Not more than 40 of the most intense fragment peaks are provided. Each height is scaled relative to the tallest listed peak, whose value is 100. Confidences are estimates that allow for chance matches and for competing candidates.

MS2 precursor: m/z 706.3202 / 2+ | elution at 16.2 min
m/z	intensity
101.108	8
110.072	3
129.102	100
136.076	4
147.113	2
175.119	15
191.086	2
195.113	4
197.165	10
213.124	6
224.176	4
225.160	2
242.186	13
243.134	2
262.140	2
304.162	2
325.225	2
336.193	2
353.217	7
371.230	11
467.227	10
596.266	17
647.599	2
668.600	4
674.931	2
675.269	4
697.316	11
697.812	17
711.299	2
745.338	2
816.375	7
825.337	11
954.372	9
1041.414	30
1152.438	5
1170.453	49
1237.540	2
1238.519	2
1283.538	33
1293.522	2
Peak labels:
mz,ion
175.12,y1
304.16,y2
467.23,y3
596.27,y4
711.30,y5
825.34,y6
954.37,y7
1041.41,y8
1170.45,y9
1283.54,y10
242.19,b2
371.23,b3
816.38,b7
1152.44,y9-H2O
224.18,b2-H2O
225.16,b2-NH3
353.22,b3-H2O
101.11,a1
697.32,prec-H2O++
697.81,prec-NH3++
243.13,int LE
136.08,Imm-Y
What it could be:
1. KLESENDEYER (prob. 0.99)
Precursor mass error: -0.3 ppm
Bond coverage: 10 of 10
Protein match: Pre-mRNA-processing factor 6 (PRPF6, O94906)
Position in protein: 650-660
Observed mass: 1410.626 Da

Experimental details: Taxonomy: Homo sapiens. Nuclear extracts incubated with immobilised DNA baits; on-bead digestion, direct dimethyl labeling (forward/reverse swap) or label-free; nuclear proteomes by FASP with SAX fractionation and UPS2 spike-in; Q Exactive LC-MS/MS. The sample: material: peripheral blood mononuclear cell nuclear extract; treatment: none (nuclear proteome); extract: nuclear extract, FASP digest; method: label-free, SAX fractionation; fraction: SAX pH 4. These are HCD spectra.